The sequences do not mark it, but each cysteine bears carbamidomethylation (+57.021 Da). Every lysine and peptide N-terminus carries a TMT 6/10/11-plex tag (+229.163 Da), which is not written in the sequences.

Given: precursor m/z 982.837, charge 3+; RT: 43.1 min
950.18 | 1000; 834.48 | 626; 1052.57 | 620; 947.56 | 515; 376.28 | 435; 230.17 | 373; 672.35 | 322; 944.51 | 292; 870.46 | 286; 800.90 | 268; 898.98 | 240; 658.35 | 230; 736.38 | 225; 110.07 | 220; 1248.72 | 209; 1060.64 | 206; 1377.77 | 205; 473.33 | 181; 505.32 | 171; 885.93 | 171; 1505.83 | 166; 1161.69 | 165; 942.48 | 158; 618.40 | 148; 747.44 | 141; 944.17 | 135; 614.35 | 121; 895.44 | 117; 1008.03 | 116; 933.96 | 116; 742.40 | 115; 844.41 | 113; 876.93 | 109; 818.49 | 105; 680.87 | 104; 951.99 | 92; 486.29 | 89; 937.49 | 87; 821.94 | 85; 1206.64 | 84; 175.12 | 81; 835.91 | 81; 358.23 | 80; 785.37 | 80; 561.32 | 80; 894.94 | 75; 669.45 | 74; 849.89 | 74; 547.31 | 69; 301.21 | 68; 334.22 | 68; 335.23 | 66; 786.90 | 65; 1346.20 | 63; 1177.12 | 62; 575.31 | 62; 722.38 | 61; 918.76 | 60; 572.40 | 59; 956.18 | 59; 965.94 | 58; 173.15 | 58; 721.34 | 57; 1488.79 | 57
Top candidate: QQQQQLS(+79.97)PGHQESTIISELEK
Posterior probability: 0.99
Mods: phosphorylation on S7
Monoisotopic mass: 2945.4901 Da
Bonds covered: 18 of 20
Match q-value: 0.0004
Species: Danio rerio
Residues the ladder does not order: L6-S7, P8-G9
Peaks accounted for:
m/z 950.18: p-98(3+)
m/z 834.48: y5
m/z 1052.57: b7-98
m/z 947.56: y6
m/z 376.28: y1
m/z 230.17: intact tag
m/z 672.35: b10-98(2+)
m/z 870.46: b5
m/z 800.90: b12-98(2+)
m/z 898.98: y14(2+)
m/z 736.38: b11-98(2+)
m/z 110.07: immonium H
m/z 1248.72: y9
m/z 1060.64: y7
m/z 1377.77: y10
m/z 505.32: y2
m/z 1505.83: y11
m/z 1161.69: y8
m/z 618.40: y3
m/z 747.44: y4
m/z 614.35: b3
m/z 895.44: b14-98(2+)+i
m/z 1008.03: b16-98(2+)
m/z 742.40: b4
m/z 844.41: b13-98(2+)
m/z 680.87: y10-17(2+)
m/z 486.29: b2
m/z 821.94: y12(2+)
m/z 1206.64: b9-98
m/z 358.23: b1
m/z 785.37: b11(2+)
m/z 894.94: b14-98(2+)
m/z 849.89: b12(2+)
m/z 721.34: b10(2+)
m/z 1488.79: y11-17

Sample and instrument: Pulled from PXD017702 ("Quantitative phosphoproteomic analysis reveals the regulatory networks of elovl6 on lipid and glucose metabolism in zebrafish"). organism=Danio rerio. Sample details: material: liver; extract: IMAC phosphopeptide enrichment; tmt mix: wild type and elovl6 knockout livers. The proteins were cleaved with trypsin. Recorded with HCD fragmentation (instrument: Q Exactive Plus).